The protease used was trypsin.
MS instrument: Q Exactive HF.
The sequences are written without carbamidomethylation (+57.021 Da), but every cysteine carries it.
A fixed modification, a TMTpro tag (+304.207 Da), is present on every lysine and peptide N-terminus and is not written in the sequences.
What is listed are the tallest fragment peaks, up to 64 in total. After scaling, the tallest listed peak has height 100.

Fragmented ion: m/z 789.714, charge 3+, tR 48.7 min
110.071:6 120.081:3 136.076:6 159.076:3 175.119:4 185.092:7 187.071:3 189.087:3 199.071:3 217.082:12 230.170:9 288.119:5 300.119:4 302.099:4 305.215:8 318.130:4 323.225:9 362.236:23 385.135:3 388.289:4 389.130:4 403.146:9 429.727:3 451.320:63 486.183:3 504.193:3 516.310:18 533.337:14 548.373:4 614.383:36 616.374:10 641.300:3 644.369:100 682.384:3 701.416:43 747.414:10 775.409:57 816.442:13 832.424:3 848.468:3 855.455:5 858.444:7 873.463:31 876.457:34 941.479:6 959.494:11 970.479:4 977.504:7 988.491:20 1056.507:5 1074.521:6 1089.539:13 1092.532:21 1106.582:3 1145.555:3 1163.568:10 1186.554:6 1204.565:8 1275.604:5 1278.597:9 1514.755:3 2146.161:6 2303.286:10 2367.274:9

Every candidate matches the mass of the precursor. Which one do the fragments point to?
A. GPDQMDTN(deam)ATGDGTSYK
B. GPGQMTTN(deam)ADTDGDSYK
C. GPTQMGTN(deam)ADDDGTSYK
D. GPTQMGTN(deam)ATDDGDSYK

B.

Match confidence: confident, 99%
Assigned peaks: 644.369 = b4, 451.320 = y1, 775.409 = b5, 701.416 = y3, 614.383 = y2, 876.457 = b6, 873.463 = y5, 362.236 = b1, 1092.532 = b8, 988.491 = y6, 516.310 = b3, 816.442 = y4, 1089.539 = y7, 217.082 = int. TN(deam), 959.494 = b7-18, 747.414 = a5, 616.374 = a4, 1163.568 = b9, 403.146 = int. TN(deam)AD, 1278.597 = b10, 1204.565 = y8, 305.215 = intact tag, 858.444 = b6-18, 977.504 = b7, 136.076 = immonium Y, 1186.554 = y8-18, 1074.521 = b8-18, 288.119 = int. TN(deam)A, 855.455 = y5-18, 1275.604 = y9, 970.479 = y6-18, 318.130 = int. TTN(deam), 300.119 = int. TTN(deam)-18, 389.130 = int. DTDG, 302.099 = int. N(deam)AD, 199.071 = int. TN(deam)-18, 187.071 = int. N(deam)A, 848.468 = a6, 1145.555 = b9-18, 159.076 = int. N(deam)A-28, 189.087 = int. TN(deam)-28